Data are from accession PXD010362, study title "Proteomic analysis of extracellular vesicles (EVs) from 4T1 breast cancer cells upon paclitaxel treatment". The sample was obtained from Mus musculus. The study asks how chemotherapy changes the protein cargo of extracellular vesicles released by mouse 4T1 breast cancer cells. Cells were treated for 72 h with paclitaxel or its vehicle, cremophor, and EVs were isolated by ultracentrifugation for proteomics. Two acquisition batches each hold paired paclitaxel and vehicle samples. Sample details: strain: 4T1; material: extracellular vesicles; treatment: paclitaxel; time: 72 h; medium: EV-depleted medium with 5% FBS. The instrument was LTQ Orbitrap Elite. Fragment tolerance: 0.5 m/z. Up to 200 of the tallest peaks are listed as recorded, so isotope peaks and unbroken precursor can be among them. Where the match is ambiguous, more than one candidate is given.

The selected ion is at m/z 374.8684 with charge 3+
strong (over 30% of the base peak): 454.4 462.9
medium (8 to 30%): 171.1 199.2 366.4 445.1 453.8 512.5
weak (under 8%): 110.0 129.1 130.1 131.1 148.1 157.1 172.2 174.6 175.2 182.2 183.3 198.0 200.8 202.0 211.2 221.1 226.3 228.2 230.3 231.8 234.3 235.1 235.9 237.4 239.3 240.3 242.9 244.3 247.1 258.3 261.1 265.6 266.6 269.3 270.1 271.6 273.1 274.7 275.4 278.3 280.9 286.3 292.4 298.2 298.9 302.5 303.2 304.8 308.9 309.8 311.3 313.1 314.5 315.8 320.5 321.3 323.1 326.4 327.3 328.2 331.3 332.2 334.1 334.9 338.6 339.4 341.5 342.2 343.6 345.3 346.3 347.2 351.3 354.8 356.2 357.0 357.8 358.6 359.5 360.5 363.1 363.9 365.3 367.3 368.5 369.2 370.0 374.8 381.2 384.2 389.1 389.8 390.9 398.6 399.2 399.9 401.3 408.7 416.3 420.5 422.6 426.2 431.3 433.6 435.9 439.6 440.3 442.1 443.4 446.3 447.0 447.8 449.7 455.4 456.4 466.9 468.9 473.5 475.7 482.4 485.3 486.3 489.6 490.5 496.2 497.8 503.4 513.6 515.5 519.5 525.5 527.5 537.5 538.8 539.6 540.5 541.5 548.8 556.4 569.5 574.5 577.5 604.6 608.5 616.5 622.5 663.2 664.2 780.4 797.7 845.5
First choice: unidentified
Precursor neutral mass: 1121.583 Da